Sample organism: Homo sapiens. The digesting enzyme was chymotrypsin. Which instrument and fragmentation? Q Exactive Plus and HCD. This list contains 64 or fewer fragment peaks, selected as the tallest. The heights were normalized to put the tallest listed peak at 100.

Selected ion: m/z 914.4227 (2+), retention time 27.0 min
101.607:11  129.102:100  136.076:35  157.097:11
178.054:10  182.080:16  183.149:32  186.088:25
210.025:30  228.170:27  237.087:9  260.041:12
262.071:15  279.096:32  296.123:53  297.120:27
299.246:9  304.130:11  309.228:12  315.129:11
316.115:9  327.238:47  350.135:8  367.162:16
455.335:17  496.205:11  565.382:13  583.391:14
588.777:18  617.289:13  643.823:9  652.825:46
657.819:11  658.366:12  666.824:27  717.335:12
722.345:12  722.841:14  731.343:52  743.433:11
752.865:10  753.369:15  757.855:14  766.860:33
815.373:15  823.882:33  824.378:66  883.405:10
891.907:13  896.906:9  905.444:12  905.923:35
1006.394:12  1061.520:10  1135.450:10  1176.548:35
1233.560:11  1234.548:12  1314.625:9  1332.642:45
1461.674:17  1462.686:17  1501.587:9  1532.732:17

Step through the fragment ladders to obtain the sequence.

Precursor: m/z 914.4227; charge: 2+; neutral mass: 1826.831 Da.

Reading from the C-terminal end, the y series starts at water plus a proton (19.018):
y1 182.080: +163.062 = Y
y2 296.123: +114.043 = N
y3 367.162: +71.039 = A
y4 496.205: +129.043 = E
y(n) 1501.587: +1005.382 = residues left unassigned
Going from the last y ion to the whole peptide (MH+): 326.25 = residues left unassigned

The b-ion series, read from the N-terminus, with a start of 1.007 (one proton):
b2 228.170: +227.163 = a gap that could be K + V
b3 327.238: +99.068 = V
b4 455.335: +128.097 = K
b5 583.391: +128.056 = Q
b(n) 1061.520: +478.129 = residues left unassigned
b(n) 1176.548: +115.028 = D
b(n) 1233.560: +57.012 = G
b(n) 1332.642: +99.082 = V
b(n) 1461.674: +129.032 = E
Remaining mass between the last b ion and MH+ - H2O: 348.15 = residues left unassigned

What the steps support is {227.163}VKQ{478.129}DGVEANY; they leave the rest open.

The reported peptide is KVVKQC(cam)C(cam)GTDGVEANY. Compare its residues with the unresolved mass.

- KV: calculated 227.163, observed 227.163
- C(cam)C(cam)GT: calculated 478.130, observed 478.129
Whole peptide: calculated 1826.829 Da, measured 1826.831.

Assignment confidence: 0.99
Ion assignments: int. GV-CO (129.10); immonium Y (136.08); int. GV (157.10); y1+ (182.08); int. AN (186.09); b2+ (228.17); y2-NH3+ (279.10); y2+ (296.12); int. EAN-H2O (297.12); a3+ (299.25); b3-H2O+ (309.23); int. EAN (315.13); b3+ (327.24); y3-NH3+ (350.14); y3+ (367.16); b4+ (455.34); y4+ (496.21); b5-H2O+ (565.38); b5+ (583.39); b10++ (588.78); b11++ (617.29); b12-H2O++ (657.82); b12++ (666.82); b13-H2O++ (722.35); b13-H2O++ M+1 (722.84); b13++ (731.34); b14-H2O++ (757.86); b14++ (766.86); b15-NH3++ (815.37); b15++ (823.88); b9+ (1061.52); b10+ (1176.55); b11+ (1233.56); b12-H2O+ (1314.63); b12+ (1332.64); b13+ (1461.67); b13+ M+1 (1462.69); y13+ (1501.59); b14+ (1532.73)